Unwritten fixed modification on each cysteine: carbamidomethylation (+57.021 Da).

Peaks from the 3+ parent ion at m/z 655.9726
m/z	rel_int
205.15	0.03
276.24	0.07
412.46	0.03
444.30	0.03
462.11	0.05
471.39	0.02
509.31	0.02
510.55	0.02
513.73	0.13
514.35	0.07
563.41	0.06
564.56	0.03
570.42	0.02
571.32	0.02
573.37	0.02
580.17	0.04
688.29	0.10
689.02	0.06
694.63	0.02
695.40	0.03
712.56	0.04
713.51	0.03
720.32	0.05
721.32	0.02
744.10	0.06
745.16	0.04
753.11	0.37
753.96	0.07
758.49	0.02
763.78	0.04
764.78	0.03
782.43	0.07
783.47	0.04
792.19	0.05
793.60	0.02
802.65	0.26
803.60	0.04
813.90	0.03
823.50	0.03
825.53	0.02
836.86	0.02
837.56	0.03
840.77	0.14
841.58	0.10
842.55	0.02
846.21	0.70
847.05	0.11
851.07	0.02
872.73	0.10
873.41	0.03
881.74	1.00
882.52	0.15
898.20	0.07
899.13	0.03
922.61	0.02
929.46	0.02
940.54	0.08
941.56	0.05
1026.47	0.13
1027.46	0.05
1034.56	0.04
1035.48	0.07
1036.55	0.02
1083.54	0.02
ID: GFASVEIHVPFSDEEM(ox)R [99%]
Chemical formula: C86H128N22O29S
Monoisotopic mass: 1964.8938 Da
Error: +1.1 ppm
Intensity explained: 63%
Neutral mass: 1964.896 Da
Interpreted peaks:
- y5, 695.40
- y6, 782.43
- y7, 929.46
- y8, 1026.47
- y8++, 513.73
- y11++, 688.29
- y12++, 753.11
- y13++, 802.65
- y14++, 846.21
- y15++, 881.74
- b2, 205.15
- b3, 276.24
- b9, 940.54
- y15-H2O++, 872.73
- b5-H2O, 444.30
- b6-H2O, 573.37
- y6 isotope, 783.47
- b9 isotope, 941.56
- y8 isotope, 1027.46

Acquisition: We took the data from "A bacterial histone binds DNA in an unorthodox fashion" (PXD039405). Recorded for this sample: organism: Bdellovibrio bacteriovorus; material: cells; extract: sucrose gradient top fraction (soluble cytosolic proteins); method: LTQ Orbitrap Velos, CID, 120 min stepped gradient. Peptides were produced with trypsin as the protease. For these spectra the fragmentation method was CID. Fragment tolerance: 0.5 m/z.